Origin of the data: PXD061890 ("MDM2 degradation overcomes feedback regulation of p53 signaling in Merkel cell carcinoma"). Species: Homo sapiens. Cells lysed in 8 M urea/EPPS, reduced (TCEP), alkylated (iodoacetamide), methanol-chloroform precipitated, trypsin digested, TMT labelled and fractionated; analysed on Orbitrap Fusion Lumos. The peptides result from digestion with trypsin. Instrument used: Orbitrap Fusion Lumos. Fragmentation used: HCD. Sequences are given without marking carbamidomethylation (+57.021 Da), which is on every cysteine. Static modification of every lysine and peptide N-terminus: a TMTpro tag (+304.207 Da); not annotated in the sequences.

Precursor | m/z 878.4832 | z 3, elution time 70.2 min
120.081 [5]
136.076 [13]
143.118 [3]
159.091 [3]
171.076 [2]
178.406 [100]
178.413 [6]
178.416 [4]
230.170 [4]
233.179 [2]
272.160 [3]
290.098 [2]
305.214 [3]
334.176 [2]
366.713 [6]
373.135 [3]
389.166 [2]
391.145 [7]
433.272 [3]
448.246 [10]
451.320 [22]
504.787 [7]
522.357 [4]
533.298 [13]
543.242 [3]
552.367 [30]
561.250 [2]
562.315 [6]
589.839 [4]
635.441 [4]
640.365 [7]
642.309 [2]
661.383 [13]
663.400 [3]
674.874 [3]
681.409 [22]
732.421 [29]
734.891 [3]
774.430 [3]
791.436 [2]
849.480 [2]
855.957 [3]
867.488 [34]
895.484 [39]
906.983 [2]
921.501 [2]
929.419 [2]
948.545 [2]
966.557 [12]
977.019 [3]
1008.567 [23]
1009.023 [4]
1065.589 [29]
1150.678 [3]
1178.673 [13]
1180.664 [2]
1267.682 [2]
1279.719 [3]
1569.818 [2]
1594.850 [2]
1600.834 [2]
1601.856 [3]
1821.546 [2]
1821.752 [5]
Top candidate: QEVAYIGITSSDVVWETK
Conf.: confident
Calculated monoisotopic mass: 2632.4245 Da
Precursor mass error: +1.2 ppm
Explained intensity: 58%
Bond coverage: 15 of 17
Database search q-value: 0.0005
Protein match: Intermembrane lipid transfer protein VPS13A (VPS13A, Q96RL7)
Residues: 2542-2559
Observed mass: 2632.428 Da
Assignments:
ion	m/z
y1	451.320
y2	552.367
y3	681.409
y4	867.488
y5	966.557
y8	1267.682
b1	433.272
b2	562.315
b3	661.383
b4	732.421
b5	895.484
b6	1008.567
b7	1065.589
b8	1178.673
b9	1279.719
y3-H2O	663.400
y4-H2O	849.480
y5-H2O	948.545
a8	1150.678
internal GIT	272.160
internal SSD	290.098
internal VAY	334.176
internal SSDV	389.166
internal TSSD	391.145
immonium Y	136.076
immonium W	159.091
tag ion	305.214